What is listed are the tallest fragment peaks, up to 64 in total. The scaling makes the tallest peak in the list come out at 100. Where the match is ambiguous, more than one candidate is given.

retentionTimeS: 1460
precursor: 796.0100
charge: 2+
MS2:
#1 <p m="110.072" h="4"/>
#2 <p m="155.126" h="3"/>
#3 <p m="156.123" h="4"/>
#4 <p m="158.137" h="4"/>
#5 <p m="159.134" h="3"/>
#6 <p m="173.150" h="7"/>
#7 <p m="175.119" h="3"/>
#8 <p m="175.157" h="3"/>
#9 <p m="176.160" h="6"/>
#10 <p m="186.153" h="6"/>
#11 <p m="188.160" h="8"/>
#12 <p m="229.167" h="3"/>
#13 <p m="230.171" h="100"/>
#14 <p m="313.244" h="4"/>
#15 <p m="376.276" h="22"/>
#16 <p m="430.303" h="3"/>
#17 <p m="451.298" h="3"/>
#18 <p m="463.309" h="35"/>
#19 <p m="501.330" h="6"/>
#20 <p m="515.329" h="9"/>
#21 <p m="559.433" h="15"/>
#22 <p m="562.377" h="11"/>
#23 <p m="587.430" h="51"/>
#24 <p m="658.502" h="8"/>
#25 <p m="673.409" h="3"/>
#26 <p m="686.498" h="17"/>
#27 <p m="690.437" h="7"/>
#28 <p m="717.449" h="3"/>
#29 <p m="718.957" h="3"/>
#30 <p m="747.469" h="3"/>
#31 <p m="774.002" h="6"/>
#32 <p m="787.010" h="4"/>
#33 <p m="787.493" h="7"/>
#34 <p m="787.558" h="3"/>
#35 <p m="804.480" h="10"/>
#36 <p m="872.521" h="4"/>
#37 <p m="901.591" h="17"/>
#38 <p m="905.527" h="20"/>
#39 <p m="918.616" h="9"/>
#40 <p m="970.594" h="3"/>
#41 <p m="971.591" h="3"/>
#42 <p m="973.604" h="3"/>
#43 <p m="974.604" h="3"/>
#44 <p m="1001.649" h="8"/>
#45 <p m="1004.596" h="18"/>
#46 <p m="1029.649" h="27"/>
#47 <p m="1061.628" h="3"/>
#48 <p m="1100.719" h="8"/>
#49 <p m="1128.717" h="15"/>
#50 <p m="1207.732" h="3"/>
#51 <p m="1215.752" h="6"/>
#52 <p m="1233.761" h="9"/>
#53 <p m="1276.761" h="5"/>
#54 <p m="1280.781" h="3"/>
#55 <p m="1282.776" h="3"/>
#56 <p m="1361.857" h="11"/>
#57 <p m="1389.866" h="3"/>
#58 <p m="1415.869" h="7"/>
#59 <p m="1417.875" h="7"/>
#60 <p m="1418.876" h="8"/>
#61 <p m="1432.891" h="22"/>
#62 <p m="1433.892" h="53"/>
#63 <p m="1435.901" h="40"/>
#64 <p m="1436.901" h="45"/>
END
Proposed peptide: (+229.16)-K(+229.16)VTNQVSK(+229.16), 0.90
Formula: C62[13C]12H130N15[15N]3O19; Precursor mass error: -1.2 ppm; Matched intensity: 56%; Bonds covered: 7 of 7; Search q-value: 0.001; Order taken from the database: none
Interpreted peaks: 230.171 = tag ion | 376.276 = y_1 | 451.298 = b_4++ | 463.309 = y_2 | 515.329 = b_5++ | 559.433 = a_1 | 562.377 = y_3 | 587.430 = b_1 | 658.502 = a_2 | 673.409 = y_4-NH3 | 686.498 = b_2 | 690.437 = y_4 | 787.010 = parent-H2O++ | 787.493 = parent-NH3++ | 804.480 = y_5 | 901.591 = b_4 | 905.527 = y_6 | 1001.649 = a_5 | 1004.596 = y_7 | 1029.649 = b_5 | 1100.719 = a_6 | 1128.717 = b_6 | 1215.752 = b_7

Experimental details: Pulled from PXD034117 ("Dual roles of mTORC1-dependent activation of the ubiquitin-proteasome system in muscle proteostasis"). The specimen is from Mus musculus. Recorded for this sample: material: skeletal muscle. The protease here was trypsin. Instrument: Q Exactive HF.